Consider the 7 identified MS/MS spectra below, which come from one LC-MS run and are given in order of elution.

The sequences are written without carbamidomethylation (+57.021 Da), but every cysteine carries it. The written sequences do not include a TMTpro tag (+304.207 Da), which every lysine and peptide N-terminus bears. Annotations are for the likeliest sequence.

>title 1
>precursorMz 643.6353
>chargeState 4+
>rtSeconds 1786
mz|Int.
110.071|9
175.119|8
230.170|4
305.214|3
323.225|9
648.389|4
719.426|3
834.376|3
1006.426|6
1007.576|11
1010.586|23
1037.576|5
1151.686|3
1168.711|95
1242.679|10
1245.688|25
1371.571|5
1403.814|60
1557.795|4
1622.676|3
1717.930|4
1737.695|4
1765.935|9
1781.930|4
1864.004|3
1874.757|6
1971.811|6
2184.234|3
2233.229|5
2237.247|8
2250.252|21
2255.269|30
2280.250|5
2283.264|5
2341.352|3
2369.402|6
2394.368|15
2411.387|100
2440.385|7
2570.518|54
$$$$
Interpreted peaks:
y1 +R 175.119
y7 1168.711
b3 +TLE 648.389
b4 +A 719.426
b7 +HKD 1403.814
y7-NH3 1151.686
H immonium 110.071
whole tag 305.214
Leading candidate: TLEAHKDPHKEVVR (highly likely)

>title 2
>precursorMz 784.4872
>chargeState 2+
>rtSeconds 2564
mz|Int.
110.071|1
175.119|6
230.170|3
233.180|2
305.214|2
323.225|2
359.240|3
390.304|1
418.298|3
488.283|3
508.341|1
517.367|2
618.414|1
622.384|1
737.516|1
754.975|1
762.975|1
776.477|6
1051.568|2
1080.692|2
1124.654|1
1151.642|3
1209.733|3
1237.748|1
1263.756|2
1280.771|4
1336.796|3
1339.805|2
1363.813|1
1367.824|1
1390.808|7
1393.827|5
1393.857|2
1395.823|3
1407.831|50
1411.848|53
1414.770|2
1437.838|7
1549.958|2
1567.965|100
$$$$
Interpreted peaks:
y1 +R 175.119
y3 +AI 359.240
y4 +E 488.283
b1 +K 737.516
b4 +TLE 1080.692
b5 +E 1209.733
b6 +A 1280.771
b7 +I 1393.857
p 1567.965
whole tag 305.214
Leading candidate: KTLEEAIR (highly likely)

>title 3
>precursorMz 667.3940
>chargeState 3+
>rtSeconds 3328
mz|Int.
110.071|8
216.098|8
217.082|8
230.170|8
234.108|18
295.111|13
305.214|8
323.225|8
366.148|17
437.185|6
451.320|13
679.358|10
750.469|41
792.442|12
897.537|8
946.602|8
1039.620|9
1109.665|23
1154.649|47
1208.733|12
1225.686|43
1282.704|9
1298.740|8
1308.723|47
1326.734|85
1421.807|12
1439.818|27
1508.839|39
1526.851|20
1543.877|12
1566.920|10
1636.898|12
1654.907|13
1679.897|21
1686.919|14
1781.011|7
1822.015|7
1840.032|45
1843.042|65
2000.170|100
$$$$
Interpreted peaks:
y5 946.602
y6 +Y 1109.665
y7 +V 1208.733
y11 1566.920
b4 679.358
b5 +L 792.442
p 2000.170
whole tag 305.214
Leading candidate: ESGTLVYIEKPR (highly likely)

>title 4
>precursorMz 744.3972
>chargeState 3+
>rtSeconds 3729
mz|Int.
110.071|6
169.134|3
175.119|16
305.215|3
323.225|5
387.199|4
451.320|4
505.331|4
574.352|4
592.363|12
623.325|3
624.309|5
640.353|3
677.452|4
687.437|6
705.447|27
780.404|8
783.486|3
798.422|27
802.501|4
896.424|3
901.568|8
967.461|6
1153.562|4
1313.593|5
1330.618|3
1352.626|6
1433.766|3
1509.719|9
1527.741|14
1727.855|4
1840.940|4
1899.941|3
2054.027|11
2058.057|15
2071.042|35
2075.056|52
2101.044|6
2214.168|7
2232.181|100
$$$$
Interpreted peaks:
y1 +R 175.119
y3 +PD 387.199
y5 +PR 640.353
y7 +SA 798.422
y12 1330.618
b2 +SL 505.331
b3 +S 592.363
b4 +L 705.447
b5 +P 802.501
b6 +V 901.568
b11 1433.766
y5-NH3 623.325
y8-NH3 896.424
y9-NH3 967.461
y11-NH3 1153.562
y12-NH3 1313.593
y14-NH3 1509.719
b3-H2O 574.352
b4-H2O 687.437
a4 677.452
whole tag 305.215
Leading candidate: SLSLPVCSVADSAPRPDR (almost certain)

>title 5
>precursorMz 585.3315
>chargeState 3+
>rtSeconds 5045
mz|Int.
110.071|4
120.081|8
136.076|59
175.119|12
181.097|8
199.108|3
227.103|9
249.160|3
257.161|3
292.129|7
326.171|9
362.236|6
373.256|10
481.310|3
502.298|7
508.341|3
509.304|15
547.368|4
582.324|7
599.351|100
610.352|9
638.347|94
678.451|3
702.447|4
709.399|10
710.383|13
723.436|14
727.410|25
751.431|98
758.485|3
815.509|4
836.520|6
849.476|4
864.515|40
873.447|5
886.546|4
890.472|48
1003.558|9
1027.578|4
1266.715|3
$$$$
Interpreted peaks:
y1 +R 175.119
y3 +VV 373.256
y4 +E 502.298
y5 +P 599.351
y6 +Q 727.410
y7 +Y 890.472
y8 +L 1003.558
b1 +G 362.236
b2 +F 509.304
b3 +E 638.347
b4 +L 751.431
b5 +L 864.515
b6 +Y 1027.578
y2-NH3 257.161
y5-NH3 582.324
y6-H2O 709.399
y6-NH3 710.383
y7-NH3 873.447
a2 481.310
a3 610.352
a4 723.436
a5 836.520
int PE-CO 199.108
int PE 227.103
int YQ 292.129
int PEV 326.171
F immonium 120.081
Y immonium 136.076
Leading candidate: GFELLYQPEVVR (almost certain)

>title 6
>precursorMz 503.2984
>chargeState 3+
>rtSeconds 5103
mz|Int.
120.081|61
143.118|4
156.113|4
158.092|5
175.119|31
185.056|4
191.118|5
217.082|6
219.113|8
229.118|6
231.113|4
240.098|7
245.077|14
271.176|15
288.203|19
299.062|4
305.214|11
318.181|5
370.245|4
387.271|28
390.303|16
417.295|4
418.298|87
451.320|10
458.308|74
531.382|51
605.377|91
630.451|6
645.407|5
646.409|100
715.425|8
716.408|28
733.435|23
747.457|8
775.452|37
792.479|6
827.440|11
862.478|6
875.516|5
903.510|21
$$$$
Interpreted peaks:
y1 +R 175.119
y2 +L 288.203
y3 +V 387.271
y4 +A 458.308
y5 +F 605.377
y6 +Q 733.435
y7 +E 862.478
b1 +L 418.298
b2 +L 531.382
b3 +D 646.409
b4 +E 775.452
b5 +Q 903.510
y1-NH3 158.092
y2-NH3 271.176
y3-NH3 370.245
y6-NH3 716.408
a1 390.303
a4 747.457
a5 875.516
int FA-CO 191.118
int DE-CO 217.082
int FA 219.113
int LD 229.118
int DE 245.077
int FAV 318.181
F immonium 120.081
whole tag 305.214
Leading candidate: LLDEQFAVLR (almost certain)

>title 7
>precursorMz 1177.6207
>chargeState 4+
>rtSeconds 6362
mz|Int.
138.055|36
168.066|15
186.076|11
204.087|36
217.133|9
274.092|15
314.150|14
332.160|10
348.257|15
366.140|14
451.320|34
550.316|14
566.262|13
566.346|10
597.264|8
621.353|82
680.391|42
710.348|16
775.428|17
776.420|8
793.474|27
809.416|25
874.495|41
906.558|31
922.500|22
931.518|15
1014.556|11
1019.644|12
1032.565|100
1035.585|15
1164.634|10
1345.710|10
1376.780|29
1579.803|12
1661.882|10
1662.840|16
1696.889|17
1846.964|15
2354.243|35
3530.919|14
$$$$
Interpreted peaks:
y1 +K 451.320
y2 +D 566.346
y3 +N 680.391
y4 +I 793.474
y5 +L 906.558
y6 +I 1019.644
y9 +PME 1376.780
y12 +GNN 1661.882
b3 +SSA 550.316
b4 +A 621.353
b6 +PG 775.428
b7 +V 874.495
b8 +G 931.518
b9 +T 1032.565
b15 1696.889
b9-H2O 1014.556
b12-H2O 1345.710
b14-H2O 1579.803
p 2+ 2354.243
int PFS-H2O 314.150
int PFS 332.160
int PFSYA 566.262
int PGQANE 597.264
Leading candidate: SSAAPGVGTPFSYAVPGQANELVLIEWGNNPMEILINDK (highly likely)

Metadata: Derived from Rattus norvegicus. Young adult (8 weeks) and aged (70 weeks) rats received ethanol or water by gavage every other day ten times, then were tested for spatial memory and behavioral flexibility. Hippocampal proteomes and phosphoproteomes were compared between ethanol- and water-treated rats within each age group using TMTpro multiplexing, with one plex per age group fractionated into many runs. Recorded for this sample: material: hippocampus; time: aged (70 weeks old at start); tmt mix: ethanol gavage and water gavage rats; fraction: 6. Proteins were digested with trypsin. Tandem mass spectra were obtained on Q Exactive HF.